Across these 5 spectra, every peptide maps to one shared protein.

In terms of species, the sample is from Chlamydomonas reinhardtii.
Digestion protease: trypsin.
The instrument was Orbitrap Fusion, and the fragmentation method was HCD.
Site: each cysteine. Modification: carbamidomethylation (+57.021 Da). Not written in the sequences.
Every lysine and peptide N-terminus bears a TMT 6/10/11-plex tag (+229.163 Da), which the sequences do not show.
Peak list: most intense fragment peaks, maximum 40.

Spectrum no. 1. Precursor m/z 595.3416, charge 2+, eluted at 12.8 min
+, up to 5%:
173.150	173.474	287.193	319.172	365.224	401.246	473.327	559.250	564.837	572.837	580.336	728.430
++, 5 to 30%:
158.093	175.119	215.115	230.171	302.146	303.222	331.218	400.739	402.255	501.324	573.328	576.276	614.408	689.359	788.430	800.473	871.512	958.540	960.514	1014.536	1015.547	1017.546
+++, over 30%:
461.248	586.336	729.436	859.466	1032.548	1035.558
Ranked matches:
  TAVIN[Deamidated]AASGR (prob. 0.99)
Assignments:
- 158.093: y1-NH3
- 175.119: y1
- 215.115: y2-NH3
- 230.171: tag ion
- 302.146: y3-NH3
- 303.222: a1
- 319.172: y3
- 331.218: b1
- 402.255: b2
- 461.248: y5
- 473.327: a3
- 501.324: b3
- 559.250: y6-NH3
- 576.276: y6
- 586.336: parent-H2O++
- 614.408: b4
- 689.359: y7
- 729.436: b5
- 788.430: y8
- 800.473: b6
- 859.466: y9
- 871.512: b7
- 958.540: b8

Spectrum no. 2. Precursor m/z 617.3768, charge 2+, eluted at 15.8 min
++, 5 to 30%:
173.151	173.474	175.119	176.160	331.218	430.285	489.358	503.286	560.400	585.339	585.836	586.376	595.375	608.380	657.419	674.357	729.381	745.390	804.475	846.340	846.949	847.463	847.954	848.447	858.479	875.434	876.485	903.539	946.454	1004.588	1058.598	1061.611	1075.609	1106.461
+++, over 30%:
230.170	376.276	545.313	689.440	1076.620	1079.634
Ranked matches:
  TVDEALK (prob. 0.99)
Assignments:
- 230.170: tag ion
- 331.218: b1
- 376.276: y1
- 430.285: b2
- 489.358: y2
- 545.313: b3
- 560.400: y3
- 608.380: parent-H2O++
- 674.357: b4
- 689.440: y4
- 745.390: b5
- 804.475: y5
- 858.479: b6
- 903.539: y6

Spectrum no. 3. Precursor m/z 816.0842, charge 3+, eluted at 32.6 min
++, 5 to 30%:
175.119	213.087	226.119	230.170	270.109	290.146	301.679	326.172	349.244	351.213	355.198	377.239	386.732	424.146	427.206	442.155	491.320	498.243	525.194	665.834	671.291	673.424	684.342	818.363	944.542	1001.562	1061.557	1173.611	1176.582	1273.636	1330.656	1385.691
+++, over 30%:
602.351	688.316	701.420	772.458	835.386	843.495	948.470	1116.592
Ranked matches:
  FPQVAATGDGPDIIFW[Trp->Kynurenin]AHDR (prob. 0.90)
Assignments:
- 175.119: y1
- 213.087: internal PD
- 226.119: internal PQ
- 230.170: tag ion
- 270.109: internal DGP
- 290.146: y2
- 326.172: internal PDI
- 349.244: a1
- 377.239: b1
- 427.206: y3
- 498.243: y4
- 602.351: b3
- 665.834: y11++
- 671.291: y5-NH3
- 673.424: a4
- 688.316: y5
- 701.420: b4
- 772.458: b5
- 818.363: y6-NH3
- 835.386: y6
- 843.495: b6
- 944.542: b7
- 948.470: y7
- 1001.562: b8
- 1061.557: y8
- 1116.592: b9
- 1173.611: b10
- 1176.582: y9
- 1273.636: y10
- 1330.656: y11
- 1385.691: b12

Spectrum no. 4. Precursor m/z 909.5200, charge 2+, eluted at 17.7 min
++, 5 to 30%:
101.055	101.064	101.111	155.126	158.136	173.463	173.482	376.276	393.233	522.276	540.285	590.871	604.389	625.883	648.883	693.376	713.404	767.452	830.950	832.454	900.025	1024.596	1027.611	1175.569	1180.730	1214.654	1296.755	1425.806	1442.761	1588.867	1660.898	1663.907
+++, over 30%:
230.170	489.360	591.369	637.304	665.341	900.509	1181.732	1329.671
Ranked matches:
  YEN[Deamidated]GKYDIK (prob. 0.99)
Assignments:
- 230.170: tag ion
- 376.276: y1
- 393.233: b1
- 489.360: y2
- 522.276: b2
- 591.369: y6++
- 604.389: y3
- 637.304: b3
- 648.883: y7++
- 665.341: b7++
- 693.376: internal N[Deamidated]GKY
- 713.404: y8++
- 767.452: y4
- 900.509: parent-H2O++
- 1181.732: y6
- 1214.654: b6
- 1296.755: y7
- 1329.671: b7
- 1425.806: y8
- 1442.761: b8

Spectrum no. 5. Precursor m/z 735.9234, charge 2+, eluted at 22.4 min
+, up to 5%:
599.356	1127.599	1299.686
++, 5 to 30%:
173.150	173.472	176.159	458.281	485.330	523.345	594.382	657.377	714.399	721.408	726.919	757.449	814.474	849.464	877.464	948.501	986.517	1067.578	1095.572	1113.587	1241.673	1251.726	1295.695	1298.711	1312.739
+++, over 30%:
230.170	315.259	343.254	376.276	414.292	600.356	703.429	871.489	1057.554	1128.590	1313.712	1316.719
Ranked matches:
  IAADGGYAFK (prob. 0.99)
Assignments:
- 230.170: tag ion
- 315.259: a1
- 343.254: b1
- 376.276: y1
- 414.292: b2
- 485.330: b3
- 523.345: y2
- 594.382: y3
- 600.356: b4
- 657.377: b5
- 714.399: b6
- 726.919: parent-H2O++
- 757.449: y4
- 814.474: y5
- 849.464: a7
- 871.489: y6
- 877.464: b7
- 948.501: b8
- 986.517: y7
- 1057.554: y8
- 1067.578: a9
- 1095.572: b9
- 1128.590: y9

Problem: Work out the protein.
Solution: Maltose/maltodextrin-binding periplasmic protein (malE, P0AEX9, Escherichia coli).

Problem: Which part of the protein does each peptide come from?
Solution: FPQVAATGDGPDIIFWAHDR (73-92), IAADGGYAFK (187-196), YENGKYDIK (197-205), TAVINAASGR (371-380), TVDEALK (382-388).

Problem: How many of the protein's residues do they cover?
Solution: 56 of 396 amino acid residues (14%).